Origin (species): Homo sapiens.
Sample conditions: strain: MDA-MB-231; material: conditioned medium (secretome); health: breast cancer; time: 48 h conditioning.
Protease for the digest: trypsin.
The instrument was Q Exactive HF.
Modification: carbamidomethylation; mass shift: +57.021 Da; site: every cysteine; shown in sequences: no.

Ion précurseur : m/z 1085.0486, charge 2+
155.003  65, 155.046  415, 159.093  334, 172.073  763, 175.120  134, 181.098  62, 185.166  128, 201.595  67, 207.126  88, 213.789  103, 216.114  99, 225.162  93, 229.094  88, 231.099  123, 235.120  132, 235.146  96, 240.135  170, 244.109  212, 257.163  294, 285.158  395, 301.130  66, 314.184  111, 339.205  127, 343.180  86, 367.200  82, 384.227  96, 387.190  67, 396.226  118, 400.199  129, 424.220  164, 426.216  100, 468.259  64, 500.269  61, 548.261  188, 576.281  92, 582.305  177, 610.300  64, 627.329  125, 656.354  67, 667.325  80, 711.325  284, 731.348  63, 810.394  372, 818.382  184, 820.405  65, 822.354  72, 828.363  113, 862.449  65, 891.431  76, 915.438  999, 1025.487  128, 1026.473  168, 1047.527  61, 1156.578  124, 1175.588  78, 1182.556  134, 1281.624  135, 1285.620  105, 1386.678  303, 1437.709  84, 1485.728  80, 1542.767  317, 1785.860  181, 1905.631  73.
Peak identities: y8 = 818.382, y9 +P = 915.438, y11 +IQ = 1156.578, y12 +E = 1285.620, y13 +T = 1386.678, y14 +V = 1485.728, y15 +G = 1542.767, y17 +GW = 1785.860, b2 +GN = 172.073, b3 +I = 285.158, b4 +V = 384.227, b6 +GW = 627.329, y10-H2O = 1025.487, y10-NH3 = 1026.473, y20-H2O++ = 1047.527, b2-NH3 = 155.046, b4-NH3 = 367.200, b5-NH3 = 424.220, b6-NH3 = 610.300, b7-NH3 = 667.325, a3 = 257.163, internal-PH-CO = 207.126, internal-GW-CO = 216.114, internal-TE = 231.099, internal-PH = 235.120, internal-GW = 244.109, internal-GWG = 301.130, internal-IQP = 339.205, internal-VGW = 343.180, internal-GVTE = 387.190, internal-VGWG = 400.199, internal-PHGGAQ = 548.261, immonium W = 159.093
Sequence: GNIVGWGVTEIQPHGGAQYVS [confident, 98%]
Modifications: none | Precursor mass error: +8.1 ppm | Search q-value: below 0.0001 | Protein: Pentraxin-related protein PTX3 (PTX3, P26022) | Position in protein: 361-381 | Stretches of unproven order: G1-N2, G5-W6, I11-Q12, H14-S21